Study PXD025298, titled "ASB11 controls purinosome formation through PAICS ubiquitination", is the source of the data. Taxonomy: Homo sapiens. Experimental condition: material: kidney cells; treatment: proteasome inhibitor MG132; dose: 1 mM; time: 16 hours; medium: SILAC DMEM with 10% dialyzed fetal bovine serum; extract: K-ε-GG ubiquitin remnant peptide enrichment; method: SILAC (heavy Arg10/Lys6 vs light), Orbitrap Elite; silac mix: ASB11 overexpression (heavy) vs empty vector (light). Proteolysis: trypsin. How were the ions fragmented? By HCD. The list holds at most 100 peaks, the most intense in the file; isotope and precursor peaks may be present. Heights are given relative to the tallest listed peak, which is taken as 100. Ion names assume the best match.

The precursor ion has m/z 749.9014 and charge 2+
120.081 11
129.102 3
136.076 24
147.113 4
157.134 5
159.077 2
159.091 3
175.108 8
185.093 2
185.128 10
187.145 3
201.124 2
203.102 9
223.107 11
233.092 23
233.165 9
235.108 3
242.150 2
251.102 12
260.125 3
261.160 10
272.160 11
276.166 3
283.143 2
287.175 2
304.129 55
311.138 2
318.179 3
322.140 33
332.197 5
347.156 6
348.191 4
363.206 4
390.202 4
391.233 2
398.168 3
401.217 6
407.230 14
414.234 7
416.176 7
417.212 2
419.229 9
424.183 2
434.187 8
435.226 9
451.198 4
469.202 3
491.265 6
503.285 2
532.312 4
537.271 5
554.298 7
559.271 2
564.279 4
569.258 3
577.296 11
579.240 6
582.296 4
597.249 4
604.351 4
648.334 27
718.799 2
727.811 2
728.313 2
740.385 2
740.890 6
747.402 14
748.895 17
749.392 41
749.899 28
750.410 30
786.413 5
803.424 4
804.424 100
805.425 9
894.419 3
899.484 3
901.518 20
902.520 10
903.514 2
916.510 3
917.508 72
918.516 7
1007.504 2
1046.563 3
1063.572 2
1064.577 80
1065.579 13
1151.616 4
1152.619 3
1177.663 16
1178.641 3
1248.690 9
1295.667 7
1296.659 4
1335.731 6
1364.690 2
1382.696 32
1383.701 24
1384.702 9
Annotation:
- 185.128: y1 +R[Label:13C(6)15N(4)]
- 414.234: y4 +GAT
- 577.296: y5 +Y
- 648.334: y6 +A
- 747.402: y7 +V
- 804.424: y8 +G
- 917.508: y9 +L
- 1064.577: y10 +F
- 1177.663: y11 +L
- 1248.690: y12 +A
- 1335.731: y13 +S
- 251.102: b2 +YS
- 322.140: b3 +A
- 435.226: b4 +L
- 582.296: b5 +F
- 786.413: y8-H2O
- 1046.563: y10-H2O
- 233.092: b2-H2O
- 304.129: b3-H2O
- 417.212: b4-H2O
- 564.279: b5-H2O
- 223.107: a2
- 407.230: a4
- 554.298: a5
- 740.890: precursor-H2O^2
- 749.899: precursor^2
- 159.077: internal SA
- 233.165: internal LF-CO
- 235.108: internal AY
- 261.160: internal LF
- 272.160: internal SAL
- 318.179: internal FLG
- 332.197: internal ALF
- 419.229: internal SALF
- 120.081: imm(F)
- 136.076: imm(Y)
- 750.410: precursor^2 13C
- 805.425: y8 13C
- 918.516: y9 13C
- 1065.579: y10 13C
Peptide: YSALFLGVAYGATR[Label:13C(6)15N(4)]
Estimated confidence: 0.99
Other contenders: none
PTMs: a heavy SILAC label on R14
Formula: C64[13C]6H105N13[15N]4O19
Monoisotopic mass: 1497.7855 Da
Precursor error: +1.8 ppm
Bond coverage: 11 of 13
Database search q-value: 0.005
Precursor neutral mass: 1497.788 Da